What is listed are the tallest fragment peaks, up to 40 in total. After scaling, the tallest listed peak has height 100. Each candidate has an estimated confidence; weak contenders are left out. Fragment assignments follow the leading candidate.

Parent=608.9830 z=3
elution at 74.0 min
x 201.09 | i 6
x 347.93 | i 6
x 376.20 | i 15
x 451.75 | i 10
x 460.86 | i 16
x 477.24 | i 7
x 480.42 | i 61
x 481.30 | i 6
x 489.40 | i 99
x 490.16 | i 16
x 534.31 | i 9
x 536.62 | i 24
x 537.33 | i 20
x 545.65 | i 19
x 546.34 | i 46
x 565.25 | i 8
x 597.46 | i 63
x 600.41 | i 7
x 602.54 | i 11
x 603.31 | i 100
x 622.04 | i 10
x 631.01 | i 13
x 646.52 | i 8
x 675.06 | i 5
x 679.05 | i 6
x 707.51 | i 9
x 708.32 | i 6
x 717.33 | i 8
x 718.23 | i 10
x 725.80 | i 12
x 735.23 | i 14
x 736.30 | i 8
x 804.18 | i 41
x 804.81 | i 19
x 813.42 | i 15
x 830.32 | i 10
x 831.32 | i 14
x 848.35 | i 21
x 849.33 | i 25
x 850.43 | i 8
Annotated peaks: 201.09 b2 | 347.93 y4²⁺ | 376.20 y1 | 460.86 y6²⁺ | 477.24 y2 | 489.40 y7²⁺ | 534.31 y3 | 545.65 y8²⁺ | 565.25 b5 | 602.54 y9²⁺ | 603.31 prec-H2O³⁺ | 631.01 y10²⁺ | 646.52 b12²⁺ | 675.06 b13²⁺ | 717.33 b7-H2O | 725.80 b14²⁺ | 735.23 b7 | 736.30 b7 iso1 | 830.32 b8-H2O | 848.35 b8
Matches:
  TVSYNGILGPEC[+57.0215]GTK[+229.1629] 99%
PTMs: carbamidomethylation on C12 and a TMT 6/10/11-plex tag on K15 | Molecular formula: C76[13C]4H130N19[15N]O26S | Calculated monoisotopic mass: 1823.9290 Da | Error: -1.0 ppm | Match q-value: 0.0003 | Source protein: Protein-glutamine gamma-glutamyltransferase 2 (TGM2, P21980) | Order taken from the database: T1-V2, S3-N5, P10-E11

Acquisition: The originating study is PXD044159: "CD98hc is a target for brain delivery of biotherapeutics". Origin (species): Homo sapiens. Digestion: trypsin. Instrument: Orbitrap Fusion, CID. The fragment scans are low resolution (about ±0.5 m/z).